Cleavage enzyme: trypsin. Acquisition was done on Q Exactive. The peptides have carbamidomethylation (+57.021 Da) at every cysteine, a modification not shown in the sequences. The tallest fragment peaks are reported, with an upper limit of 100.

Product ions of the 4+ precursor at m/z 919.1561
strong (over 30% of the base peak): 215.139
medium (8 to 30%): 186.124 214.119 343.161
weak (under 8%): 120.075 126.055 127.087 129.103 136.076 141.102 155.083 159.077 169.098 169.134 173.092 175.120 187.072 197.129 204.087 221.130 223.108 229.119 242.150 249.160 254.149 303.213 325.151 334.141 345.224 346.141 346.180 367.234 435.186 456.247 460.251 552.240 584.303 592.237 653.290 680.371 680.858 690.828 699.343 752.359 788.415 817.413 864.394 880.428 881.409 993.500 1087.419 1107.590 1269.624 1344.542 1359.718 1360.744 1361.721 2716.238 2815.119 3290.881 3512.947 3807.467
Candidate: NVELQCLDADDAKATFDEEEGRDEYDEVAMPV, 0.60; or none of these, 0.40
Measured neutral mass: 3672.595 Da
Interpreted peaks:
* 215.139 = y2
* 346.180 = y3
* 214.119 = b2
* 343.161 = b3
* 456.247 = b4
* 584.303 = b5
* 197.129 = y2-H2O
* 653.290 = y11-H2O++
* 325.151 = b3-H2O
* 186.124 = a2
* 155.083 = internal-AT-H2O
* 159.077 = internal-DA-CO
* 173.092 = internal-AT
* 187.072 = internal-DA
* 229.119 = internal-VE
* 242.150 = internal-LQ
* 435.186 = internal-ATFD
* 136.076 = immonium Y